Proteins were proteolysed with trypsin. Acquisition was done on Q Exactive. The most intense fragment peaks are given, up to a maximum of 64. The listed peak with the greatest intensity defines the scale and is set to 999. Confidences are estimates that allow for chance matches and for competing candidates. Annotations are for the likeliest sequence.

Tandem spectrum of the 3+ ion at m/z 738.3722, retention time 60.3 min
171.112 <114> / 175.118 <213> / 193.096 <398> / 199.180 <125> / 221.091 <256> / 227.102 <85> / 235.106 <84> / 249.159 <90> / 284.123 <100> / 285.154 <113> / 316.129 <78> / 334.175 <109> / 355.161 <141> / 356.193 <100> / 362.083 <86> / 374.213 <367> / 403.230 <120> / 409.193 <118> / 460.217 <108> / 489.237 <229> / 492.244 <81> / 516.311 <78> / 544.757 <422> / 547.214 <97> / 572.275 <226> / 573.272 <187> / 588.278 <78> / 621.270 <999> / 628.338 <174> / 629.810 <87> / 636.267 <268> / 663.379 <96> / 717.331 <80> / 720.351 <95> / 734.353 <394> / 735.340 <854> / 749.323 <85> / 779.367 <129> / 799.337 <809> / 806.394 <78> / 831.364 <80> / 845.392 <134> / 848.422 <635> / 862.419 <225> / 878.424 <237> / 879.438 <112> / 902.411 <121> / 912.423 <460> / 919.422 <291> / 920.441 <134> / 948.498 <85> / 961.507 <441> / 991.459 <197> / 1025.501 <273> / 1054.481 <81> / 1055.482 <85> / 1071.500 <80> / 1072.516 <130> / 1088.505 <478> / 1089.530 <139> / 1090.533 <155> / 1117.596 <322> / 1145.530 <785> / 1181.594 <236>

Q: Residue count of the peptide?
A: The peptide has 20 residues.

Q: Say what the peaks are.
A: 175.118 -> y(1) | 374.213 -> y(3) | 489.237 -> y(4) | 636.267 -> y(5) | 799.337 -> y(6) | 912.423 -> y(7) | 1025.501 -> y(8) | 1181.594 -> y(10) | 171.112 -> b(2) | 285.154 -> b(3) | 356.193 -> b(4) | 734.353 -> b(7) | 919.422 -> b(9) | 1089.530 -> b(11) | 572.275 -> y(5)-CH4SO | 735.340 -> y(6)-CH4SO | 848.422 -> y(7)-CH4SO | 961.507 -> y(8)-CH4SO | 1117.596 -> y(10)-CH4SO | 920.441 -> y(16)-H2O++ | 831.364 -> b(8)-NH3 | 1072.516 -> b(11)-NH3 | 1090.533 -> b(11) M+1

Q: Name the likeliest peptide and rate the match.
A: VANAQSYNALGVLIYM[Oxidation]DQAR (confidence 99%)
Likely interfering peptide: LGEHNIDVLEGNEQFINAAK, 3+, precursor 737.71. Ions: 403.230 -> y(4) | 516.311 -> y(5) | 663.379 -> y(6) | 779.367 -> b(7)